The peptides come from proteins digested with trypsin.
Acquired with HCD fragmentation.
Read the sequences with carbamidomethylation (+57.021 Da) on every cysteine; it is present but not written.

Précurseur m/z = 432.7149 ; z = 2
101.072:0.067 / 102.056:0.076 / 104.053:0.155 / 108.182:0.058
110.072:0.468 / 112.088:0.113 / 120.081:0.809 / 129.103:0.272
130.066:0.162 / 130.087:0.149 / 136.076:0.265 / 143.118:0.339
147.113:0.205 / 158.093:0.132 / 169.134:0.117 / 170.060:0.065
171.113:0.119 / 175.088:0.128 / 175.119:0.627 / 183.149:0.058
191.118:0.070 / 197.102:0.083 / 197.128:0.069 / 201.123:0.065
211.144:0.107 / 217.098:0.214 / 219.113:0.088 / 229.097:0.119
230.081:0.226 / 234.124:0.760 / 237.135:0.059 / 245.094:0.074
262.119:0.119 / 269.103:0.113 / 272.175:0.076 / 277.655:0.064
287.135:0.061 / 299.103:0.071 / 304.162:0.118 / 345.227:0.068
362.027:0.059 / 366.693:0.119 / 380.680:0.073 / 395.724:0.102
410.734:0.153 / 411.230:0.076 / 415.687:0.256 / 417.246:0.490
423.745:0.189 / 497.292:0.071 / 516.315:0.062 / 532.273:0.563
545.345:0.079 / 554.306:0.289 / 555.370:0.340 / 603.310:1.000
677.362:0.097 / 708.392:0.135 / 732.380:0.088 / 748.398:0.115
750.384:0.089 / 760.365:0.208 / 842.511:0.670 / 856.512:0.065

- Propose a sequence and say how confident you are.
  NFADIER [99%]

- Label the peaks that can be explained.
  - 175.119: y1
- 304.162: y2
- 417.246: y3
- 532.273: y4
- 603.310: y5
- 750.384: y6
- 262.119: b2
- 158.093: y1-NH3
- 287.135: y2-NH3
- 245.094: b2-NH3
- 234.124: a2
- 191.118: internal FA-CO
- 219.113: internal FA
- 102.056: immonium E
- 112.088: immonium R-NH3
- 120.081: immonium F

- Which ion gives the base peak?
  That peak, m/z 603.310, is y5: the last 5 residues (ADIER), charge 1+.

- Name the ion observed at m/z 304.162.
  That peak, m/z 304.162, is y2: the last 2 residues (ER), charge 1+.

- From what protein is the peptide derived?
  Dihydrolipoyllysine-residue succinyltransferase component of 2-oxoglutarate dehydrogenase complex, mitochondrial (DLST, P36957), residues 339 to 345.